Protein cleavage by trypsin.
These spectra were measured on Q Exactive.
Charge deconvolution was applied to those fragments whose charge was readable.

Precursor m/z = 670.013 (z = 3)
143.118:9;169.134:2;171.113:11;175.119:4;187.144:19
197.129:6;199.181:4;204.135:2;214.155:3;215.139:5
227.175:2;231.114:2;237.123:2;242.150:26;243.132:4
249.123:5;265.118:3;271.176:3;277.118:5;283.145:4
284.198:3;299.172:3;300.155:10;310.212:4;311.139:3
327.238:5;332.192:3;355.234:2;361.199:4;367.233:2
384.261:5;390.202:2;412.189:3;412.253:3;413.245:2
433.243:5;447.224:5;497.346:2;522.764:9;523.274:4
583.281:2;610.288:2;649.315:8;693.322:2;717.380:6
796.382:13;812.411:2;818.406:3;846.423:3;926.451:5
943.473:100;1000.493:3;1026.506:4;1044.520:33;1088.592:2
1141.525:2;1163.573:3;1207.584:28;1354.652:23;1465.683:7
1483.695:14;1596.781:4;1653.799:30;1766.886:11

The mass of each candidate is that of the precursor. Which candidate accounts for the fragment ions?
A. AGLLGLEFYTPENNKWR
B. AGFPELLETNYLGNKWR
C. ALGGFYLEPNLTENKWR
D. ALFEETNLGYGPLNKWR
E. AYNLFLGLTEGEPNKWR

Answer: A
b and y ions matched: 16 for A, 2 for B, 5 for C, 3 for D and 2 for E.

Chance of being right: 99%
Explained peaks:
ion	m/z
int GL-CO	143.118
int GL	171.113
y1	175.119
int LL-CO	199.181
a3	214.155
int LE-CO	215.139
int LL	227.175
int YT-CO	237.123
b3	242.150
int LE	243.132
int EF-CO	249.123
int YT	265.118
int EF	277.118
int FY-CO	283.145
int GLL	284.198
int GLE	300.155
int FY	311.139
a4	327.238
b4	355.234
y2	361.199
a5	384.261
int LEF	390.202
int FYT	412.189
b5	412.253
int GLEF	447.224
y8++	522.764
int PENNK	583.281
y5	717.380
y13-H2O++	818.406
y6	846.423
y7-NH3	926.451
y7	943.473
y8-H2O	1026.506
y8	1044.520
y9	1207.584
y10	1354.652
y11-H2O	1465.683
y11	1483.695
y12	1596.781
y13	1653.799
y14	1766.886